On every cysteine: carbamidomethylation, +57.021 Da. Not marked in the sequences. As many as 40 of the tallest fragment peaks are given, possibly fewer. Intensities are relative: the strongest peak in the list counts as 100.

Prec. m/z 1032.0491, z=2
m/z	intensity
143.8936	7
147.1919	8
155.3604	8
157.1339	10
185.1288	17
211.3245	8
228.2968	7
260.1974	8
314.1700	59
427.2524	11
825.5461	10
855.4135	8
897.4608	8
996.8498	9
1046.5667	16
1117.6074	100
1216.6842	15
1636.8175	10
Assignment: AIEIYEQVAADAIESSILK 0.90
Modifications: none; Chemical formula: C92H151N21O32; Mass error: +0.1 ppm; Intensity explained: 77%; Backbone bonds with an ion: 7 of 18; From protein: Alpha-soluble NSF attachment protein (NEMVEDRAFT_v1g174745, A7SV93); Taxon: Nematostella vectensis; Residues whose order the peaks leave open: A1-I2, Y5-Q7, A10-I17, L18-K19
Assignments: 157.1339 is a2, 185.1288 is b2, 260.1974 is y2, 314.1700 is b3, 427.2524 is b4, 1046.5667 is y10, 1117.6074 is y11, 1216.6842 is y12, 1636.8175 is y15

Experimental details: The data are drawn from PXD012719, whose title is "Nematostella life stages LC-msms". Organism: Nematostella vectensis. Cleaved with trypsin. Which instrument? Q Exactive. The software merged each recognised isotope cluster into one peak at charge 1.